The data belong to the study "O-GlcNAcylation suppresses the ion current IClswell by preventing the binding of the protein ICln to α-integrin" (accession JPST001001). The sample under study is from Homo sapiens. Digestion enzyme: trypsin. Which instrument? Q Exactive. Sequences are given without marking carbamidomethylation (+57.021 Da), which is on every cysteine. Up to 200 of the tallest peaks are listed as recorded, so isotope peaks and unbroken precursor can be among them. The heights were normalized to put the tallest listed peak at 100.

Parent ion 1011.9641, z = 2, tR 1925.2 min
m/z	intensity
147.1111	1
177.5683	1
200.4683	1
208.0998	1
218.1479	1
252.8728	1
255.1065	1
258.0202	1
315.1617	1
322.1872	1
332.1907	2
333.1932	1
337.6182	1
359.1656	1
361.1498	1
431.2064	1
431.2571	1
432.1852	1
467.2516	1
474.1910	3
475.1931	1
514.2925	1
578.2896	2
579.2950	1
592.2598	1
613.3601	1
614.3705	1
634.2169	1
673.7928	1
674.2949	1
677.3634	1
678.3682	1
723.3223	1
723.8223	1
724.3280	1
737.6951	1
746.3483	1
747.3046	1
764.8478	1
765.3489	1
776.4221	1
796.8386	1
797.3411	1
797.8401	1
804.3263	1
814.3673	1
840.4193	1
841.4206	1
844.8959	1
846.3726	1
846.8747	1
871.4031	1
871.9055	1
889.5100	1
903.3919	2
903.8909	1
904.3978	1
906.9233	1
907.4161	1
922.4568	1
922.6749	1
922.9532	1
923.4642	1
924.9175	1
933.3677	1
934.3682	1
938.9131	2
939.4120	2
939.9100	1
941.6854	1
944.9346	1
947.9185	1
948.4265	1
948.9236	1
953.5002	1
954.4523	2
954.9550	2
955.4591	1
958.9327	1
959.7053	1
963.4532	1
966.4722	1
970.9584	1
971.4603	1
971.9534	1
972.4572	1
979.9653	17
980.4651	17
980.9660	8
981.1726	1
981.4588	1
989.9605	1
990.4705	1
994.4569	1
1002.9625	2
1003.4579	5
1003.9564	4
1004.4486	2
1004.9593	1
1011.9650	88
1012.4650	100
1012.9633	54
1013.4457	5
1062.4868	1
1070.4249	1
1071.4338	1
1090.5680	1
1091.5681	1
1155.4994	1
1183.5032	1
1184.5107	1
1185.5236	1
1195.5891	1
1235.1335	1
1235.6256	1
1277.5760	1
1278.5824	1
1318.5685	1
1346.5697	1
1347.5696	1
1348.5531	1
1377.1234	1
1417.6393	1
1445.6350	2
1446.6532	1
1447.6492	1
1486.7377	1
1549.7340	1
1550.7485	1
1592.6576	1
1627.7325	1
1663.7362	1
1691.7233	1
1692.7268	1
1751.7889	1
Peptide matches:
#1 DRSDCLGEHLYVM[+15.9949]VNAK (99%)
PTMs: oxidation on M13; Elemental formula: C84H135N25O29S2; Precursor error: -8.0 ppm; Share of listed intensity explained: 93%; Cleavages seen: 16 of 16; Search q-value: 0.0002; From protein: Methylosome subunit pICln (CLNS1A, P54105); Organism: Homo sapiens
Fragment matches: y1 +K 147.1111 | y2 +A 218.1479 | y3 +N 332.1907 | y4 +V 431.2571 | y5 +M[+15.9949] 578.2896 | y6 +V 677.3634 | y7 +Y 840.4193 | y8 +L 953.5002 | y9 +H 1090.5680 | y13 1549.7340 | y15 +SD 1751.7889 | y16^2+ +R 954.4523 | b3 +DRS 359.1656 | b4 +D 474.1910 | b5 +C 634.2169 | b6 +L 747.3046 | b7 +G 804.3263 | b8 +E 933.3677 | b9 +H 1070.4249 | b10 +L 1183.5032 | b10^2+ 592.2598 | b11 +Y 1346.5697 | b11^2+ 673.7928 | b12 +V 1445.6350 | b12^2+ 723.3223 | b13 +M[+15.9949] 1592.6576 | b13^2+ 796.8386 | b14 +V 1691.7233 | b14^2+ 846.3726 | b15^2+ +N 903.3919 | b16^2+ +A 938.9131 | y3-NH3 315.1617 | y5-CH4SO 514.2925 | y6-CH4SO 613.3601 | y7-CH4SO 776.4221 | y8-CH4SO 889.5100 | y16-CH4SO^2+ 922.4568 | b2-NH3 255.1065 | b14-CH4SO 1627.7325 | a11 1318.5685 | a12 1417.6393 | a14 1663.7362 | precursor-CH4SO^2+ 979.9653 | precursor-H2O^2+ 1002.9625 | precursor-NH3^2+ 1003.4579 | precursor^2+ 1011.9650 | M[+15.9949]VN internal 361.1498 | M[+15.9949]VNA internal 432.1852 | y3 isotope 333.1932 | b4 isotope 475.1931 | y5 isotope 579.2950 | b11^2+ isotope 674.2949 | y6 isotope 678.3682 | b12^2+ isotope 723.8223 | b12^2+ 2nd isotope 724.3280 | b13^2+ isotope 797.3411 | b13^2+ 2nd isotope 797.8401 | y7 isotope 841.4206 | b14^2+ isotope 846.8747 | b15^2+ isotope 903.8909 | b15^2+ 2nd isotope 904.3978 | y16-CH4SO^2+ isotope 922.9532 | b8 isotope 934.3682 | b16^2+ isotope 939.4120 | b16^2+ 2nd isotope 939.9100 | y16^2+ isotope 954.9550 | y16^2+ 2nd isotope 955.4591 | precursor-CH4SO^2+ isotope 980.4651 | precursor-CH4SO^2+ 2nd isotope 980.9660 | precursor-NH3^2+ isotope 1003.9564 | precursor^2+ isotope 1012.4650 | precursor^2+ 2nd isotope 1012.9633 | b9 isotope 1071.4338 | y9 isotope 1091.5681 | b10 isotope 1184.5107 | b10 2nd isotope 1185.5236 | b11 isotope 1347.5696 | y13 isotope 1550.7485 | b14 isotope 1692.7268